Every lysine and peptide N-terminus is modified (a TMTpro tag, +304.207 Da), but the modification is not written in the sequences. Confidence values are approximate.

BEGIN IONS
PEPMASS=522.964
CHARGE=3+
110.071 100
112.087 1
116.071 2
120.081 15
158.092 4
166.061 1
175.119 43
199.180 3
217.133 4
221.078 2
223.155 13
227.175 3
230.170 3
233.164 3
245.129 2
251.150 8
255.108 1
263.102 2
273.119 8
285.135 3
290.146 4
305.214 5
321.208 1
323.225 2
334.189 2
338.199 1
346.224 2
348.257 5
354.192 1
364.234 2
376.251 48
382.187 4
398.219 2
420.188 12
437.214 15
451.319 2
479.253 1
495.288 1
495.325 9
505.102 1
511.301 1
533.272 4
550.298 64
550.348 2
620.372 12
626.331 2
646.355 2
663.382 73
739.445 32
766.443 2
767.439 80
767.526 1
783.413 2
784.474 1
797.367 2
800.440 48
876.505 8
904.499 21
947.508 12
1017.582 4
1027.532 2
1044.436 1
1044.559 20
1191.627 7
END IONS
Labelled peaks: 175.12 -> y1; 290.15 -> y2; 437.21 -> y3; 550.30 -> y4; 663.38 -> y5; 800.44 -> y6; 947.51 -> y7; 1044.56 -> y8; 1191.63 -> y9; 376.25 -> b1; 620.37 -> b3; 767.44 -> b4; 904.50 -> b5; 1017.58 -> b6; 158.09 -> y1-NH3; 273.12 -> y2-NH3; 420.19 -> y3-NH3; 533.27 -> y4-NH3; 646.36 -> y5-NH3; 783.41 -> y6-NH3; 1027.53 -> y8-NH3; 348.26 -> a1; 495.33 -> a2; 739.45 -> a4; 876.51 -> a5; 199.18 -> internal II-CO; 217.13 -> internal FP-CO; 223.16 -> internal HI-CO; 227.18 -> internal II; 245.13 -> internal FP; 251.15 -> internal HI; 263.10 -> internal FD; 285.14 -> internal FH; 364.23 -> internal HII; 382.19 -> internal PFH; 398.22 -> internal FHI; 511.30 -> internal FHII; 110.07 -> imm(H); 112.09 -> imm(R-NH3); 120.08 -> imm(F); 305.21 -> cleaved tag
Possible identities: {"AFPFHIIFDR": "99%"}
Modifications: only the fixed ones; Formula: C71[13C]7H112N16[15N]2O16; Calculated monoisotopic mass: 1565.8679 Da; Explained intensity: 95%; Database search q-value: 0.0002; Protein: Guanylate cyclase soluble subunit beta-1 (Gucy1b1, O54865); Protein positions: 216-225; Protein's organism: Mus musculus; Precursor neutral mass: 1565.870 Da; Order not shown by the fragments: none

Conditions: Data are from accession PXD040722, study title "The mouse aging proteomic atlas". The material is from Mus musculus. Experimental condition: strain: C57BL/6J; genotype: wild type; mixed in run: ages 6, 15, 24 and 30 months. Enzymatic digestion was performed using trypsin. Instrument | Orbitrap Fusion Lumos.